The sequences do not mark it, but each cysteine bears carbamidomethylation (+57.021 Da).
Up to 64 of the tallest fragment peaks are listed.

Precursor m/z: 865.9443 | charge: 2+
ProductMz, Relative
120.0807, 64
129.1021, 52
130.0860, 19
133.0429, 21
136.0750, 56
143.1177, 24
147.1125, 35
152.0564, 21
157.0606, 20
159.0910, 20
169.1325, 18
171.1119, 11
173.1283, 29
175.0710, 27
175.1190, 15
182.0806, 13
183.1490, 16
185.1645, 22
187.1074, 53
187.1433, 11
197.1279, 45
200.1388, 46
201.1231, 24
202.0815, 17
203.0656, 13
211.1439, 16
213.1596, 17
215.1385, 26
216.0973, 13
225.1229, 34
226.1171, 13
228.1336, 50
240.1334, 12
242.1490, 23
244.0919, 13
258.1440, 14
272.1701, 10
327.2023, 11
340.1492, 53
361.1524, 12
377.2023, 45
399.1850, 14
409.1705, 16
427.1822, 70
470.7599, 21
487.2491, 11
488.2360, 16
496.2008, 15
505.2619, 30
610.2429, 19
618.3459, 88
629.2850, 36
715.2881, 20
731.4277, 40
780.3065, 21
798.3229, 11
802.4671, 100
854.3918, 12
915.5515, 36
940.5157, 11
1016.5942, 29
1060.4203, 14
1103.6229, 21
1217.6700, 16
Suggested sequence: (-17.03)-QLDSSNSTIAILQTEK (confident)
Precursor error: +0.4 ppm; Intensity explained: 57%; Source protein: General vesicular transport factor p115 (Uso1, Q9Z1Z0); Taxon: Mus musculus; Measured neutral mass: 1729.874 Da; Residues the ladder does not order: Q1-L2, T14-E15
Assigned peaks:
y7	802.4671
y5	618.3459
b4	427.1822
b3	340.1492
y1-H2O	129.1021
a2	197.1279
y3	377.2023
y6	731.4277
y8	915.5515
y1	147.1125
b2	225.1229
y4	505.2619
y9	1016.5942
int(SS)	175.0710
int(TI)	215.1385
int(LQ)	242.1490
y10	1103.6229
b7	715.2881
int(SS-H2O)	157.0606
b6-H2O	610.2429
y1-NH3	130.0860
int(SN)	202.0815
y4-NH3	488.2360
b4-H2O	409.1705
y11	1217.6700
b5-H2O	496.2008
a4	399.1850
y2-H2O	258.1440
int(DS)	203.0656
int(TI-CO)	187.1433
y4-H2O	487.2491
b8-H2O	798.3229

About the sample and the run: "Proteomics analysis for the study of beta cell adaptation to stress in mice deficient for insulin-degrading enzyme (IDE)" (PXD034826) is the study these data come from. Organism(s): Mus musculus. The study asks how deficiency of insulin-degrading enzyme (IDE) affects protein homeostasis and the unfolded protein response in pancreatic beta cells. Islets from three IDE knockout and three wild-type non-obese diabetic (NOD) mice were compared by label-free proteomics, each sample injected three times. The sample was digested using trypsin. Mass spectrometer: timsTOF. Multiply charged fragments may be listed at their singly charged m/z, since the data were charge-deconvoluted.